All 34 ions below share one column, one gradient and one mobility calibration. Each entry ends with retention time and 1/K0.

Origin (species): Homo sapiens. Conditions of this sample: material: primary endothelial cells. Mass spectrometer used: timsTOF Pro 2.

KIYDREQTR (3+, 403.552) RT 5.9 min; 1/K0 = 0.726
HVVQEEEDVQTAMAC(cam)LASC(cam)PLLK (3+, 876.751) RT 53.5 min; 1/K0 = 1.091
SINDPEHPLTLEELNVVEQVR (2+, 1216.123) RT 49.6 min; 1/K0 = 1.275
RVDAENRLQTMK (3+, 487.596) RT 10.1 min; 1/K0 = 0.791
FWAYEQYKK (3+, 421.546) RT 19.8 min; 1/K0 = 0.748
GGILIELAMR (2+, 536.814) RT 50.3 min; 1/K0 = 0.837
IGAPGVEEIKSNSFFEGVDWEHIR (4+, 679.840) RT 51.3 min; 1/K0 = 0.906
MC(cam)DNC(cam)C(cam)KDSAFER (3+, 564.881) RT 9.3 min; 1/K0 = 0.831
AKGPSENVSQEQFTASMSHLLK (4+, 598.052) RT 37.0 min; 1/K0 = 0.845
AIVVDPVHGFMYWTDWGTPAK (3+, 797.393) RT 60.0 min; 1/K0 = 0.990
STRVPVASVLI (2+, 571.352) RT 43.0 min; 1/K0 = 0.882
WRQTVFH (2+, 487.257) RT 15.3 min; 1/K0 = 0.821
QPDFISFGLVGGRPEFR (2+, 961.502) RT 52.3 min; 1/K0 = 1.221
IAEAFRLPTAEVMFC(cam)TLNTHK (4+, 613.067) RT 53.6 min; 1/K0 = 0.917
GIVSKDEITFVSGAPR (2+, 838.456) RT 31.4 min; 1/K0 = 1.068
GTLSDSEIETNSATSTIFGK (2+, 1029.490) RT 38.1 min; 1/K0 = 1.162
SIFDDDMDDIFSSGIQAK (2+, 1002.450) RT 56.4 min; 1/K0 = 1.162
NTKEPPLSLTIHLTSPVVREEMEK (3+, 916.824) RT 41.3 min; 1/K0 = 1.073
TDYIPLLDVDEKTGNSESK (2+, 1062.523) RT 41.2 min; 1/K0 = 1.267
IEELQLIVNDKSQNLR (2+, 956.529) RT 36.2 min; 1/K0 = 1.164
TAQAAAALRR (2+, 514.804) RT 7.8 min; 1/K0 = 0.892
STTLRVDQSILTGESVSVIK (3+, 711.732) RT 43.3 min; 1/K0 = 0.970
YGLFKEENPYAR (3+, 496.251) RT 23.9 min; 1/K0 = 0.811
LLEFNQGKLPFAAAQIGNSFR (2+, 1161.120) RT 54.3 min; 1/K0 = 1.300
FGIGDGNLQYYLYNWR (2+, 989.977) RT 58.4 min; 1/K0 = 1.145
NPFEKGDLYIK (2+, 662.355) RT 25.1 min; 1/K0 = 0.967
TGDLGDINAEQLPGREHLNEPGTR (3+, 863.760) RT 27.0 min; 1/K0 = 1.048
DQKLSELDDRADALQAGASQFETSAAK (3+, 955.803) RT 35.5 min; 1/K0 = 1.040
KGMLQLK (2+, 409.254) RT 13.8 min; 1/K0 = 0.776
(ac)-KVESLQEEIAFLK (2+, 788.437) RT 41.9 min; 1/K0 = 1.071
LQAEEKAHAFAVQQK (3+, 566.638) RT 12.0 min; 1/K0 = 0.879
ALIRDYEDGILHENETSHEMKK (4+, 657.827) RT 23.8 min; 1/K0 = 0.898
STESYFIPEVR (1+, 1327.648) RT 35.6 min; 1/K0 = 1.547
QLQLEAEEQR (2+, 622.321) RT 15.8 min; 1/K0 = 0.922